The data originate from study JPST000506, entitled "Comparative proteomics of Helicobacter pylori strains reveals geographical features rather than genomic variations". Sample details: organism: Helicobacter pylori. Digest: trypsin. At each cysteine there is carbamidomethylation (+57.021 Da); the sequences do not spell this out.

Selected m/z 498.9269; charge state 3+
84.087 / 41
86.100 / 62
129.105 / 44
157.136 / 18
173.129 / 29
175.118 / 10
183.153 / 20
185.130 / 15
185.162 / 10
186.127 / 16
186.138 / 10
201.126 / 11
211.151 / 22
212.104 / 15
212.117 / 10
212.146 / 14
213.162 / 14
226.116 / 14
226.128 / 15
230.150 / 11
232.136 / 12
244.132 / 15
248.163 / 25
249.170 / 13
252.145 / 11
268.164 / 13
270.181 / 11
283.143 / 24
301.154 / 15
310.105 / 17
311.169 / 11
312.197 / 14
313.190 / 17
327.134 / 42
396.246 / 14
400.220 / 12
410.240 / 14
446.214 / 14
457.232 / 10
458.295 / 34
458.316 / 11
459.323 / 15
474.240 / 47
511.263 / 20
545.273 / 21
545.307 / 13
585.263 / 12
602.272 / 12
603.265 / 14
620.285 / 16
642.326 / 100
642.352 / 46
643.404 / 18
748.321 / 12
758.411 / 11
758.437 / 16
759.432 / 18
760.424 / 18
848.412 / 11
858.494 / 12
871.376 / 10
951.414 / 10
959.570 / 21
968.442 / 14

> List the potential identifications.
GSVIAVPNDPANQGR, 99%

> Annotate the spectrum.
175.118 [y1] | 232.136 [y2] | 474.240 [y4] | 545.273 [y5] | 642.326 [y6] | 968.442 [y9] | 244.132 [b3] | 951.414 [y9-NH3] | 226.116 [b3-H2O] | 410.240 [b5-H2O] | 268.164 [AVP internal] | 311.169 [VPN internal]

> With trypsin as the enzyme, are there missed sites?
No site was missed.